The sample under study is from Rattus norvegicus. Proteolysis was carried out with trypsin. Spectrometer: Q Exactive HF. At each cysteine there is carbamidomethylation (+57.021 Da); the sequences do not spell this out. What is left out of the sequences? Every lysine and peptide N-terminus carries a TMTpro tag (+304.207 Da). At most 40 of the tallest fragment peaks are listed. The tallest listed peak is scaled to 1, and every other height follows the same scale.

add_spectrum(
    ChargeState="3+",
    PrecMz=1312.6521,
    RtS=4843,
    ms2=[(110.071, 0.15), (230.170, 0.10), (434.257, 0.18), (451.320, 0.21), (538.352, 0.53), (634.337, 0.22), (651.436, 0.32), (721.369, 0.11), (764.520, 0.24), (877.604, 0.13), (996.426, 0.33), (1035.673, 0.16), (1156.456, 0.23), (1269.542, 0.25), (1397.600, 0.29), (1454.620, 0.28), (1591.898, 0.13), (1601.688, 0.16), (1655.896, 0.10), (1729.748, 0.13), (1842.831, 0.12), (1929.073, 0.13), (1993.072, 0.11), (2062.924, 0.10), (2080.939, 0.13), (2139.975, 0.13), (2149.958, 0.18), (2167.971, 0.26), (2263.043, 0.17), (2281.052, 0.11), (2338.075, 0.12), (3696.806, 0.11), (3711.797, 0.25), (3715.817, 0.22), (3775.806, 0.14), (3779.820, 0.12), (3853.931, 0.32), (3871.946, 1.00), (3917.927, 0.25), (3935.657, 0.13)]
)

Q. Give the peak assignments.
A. 451.320 is y1+; 538.352 is y2+; 651.436 is y3+; 764.520 is y4+; 877.604 is y5+; 1035.673 is y7+; 1655.896 is y15+; 1993.072 is y18+; 434.257 is b1+; 634.337 is b3+; 721.369 is b4+; 996.426 is b6+; 1156.456 is b7+; 1269.542 is b8+; 1397.600 is b9+; 1454.620 is b10+; 1601.688 is b11+; 1729.748 is b12+; 1842.831 is b13+; 2080.939 is b15+; 2167.971 is b16+; 2281.052 is b17+; 2338.075 is b18+; 1591.898 is y15-CH4SO+; 1929.073 is y18-CH4SO+; 2062.924 is b15-H2O+; 2149.958 is b16-H2O+; 2263.043 is b17-H2O+; 2139.975 is a16+; 110.071 is imm H

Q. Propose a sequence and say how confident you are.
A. EAESCDCLQGFQLTHSLGGGTGSGM(+15.99)GTLLISK (confidence 99%)

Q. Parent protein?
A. Tubulin beta-4B chain (Tubb4b, Q6P9T8), residues 123 to 154; the same sequence is also encoded elsewhere (other genes: 3).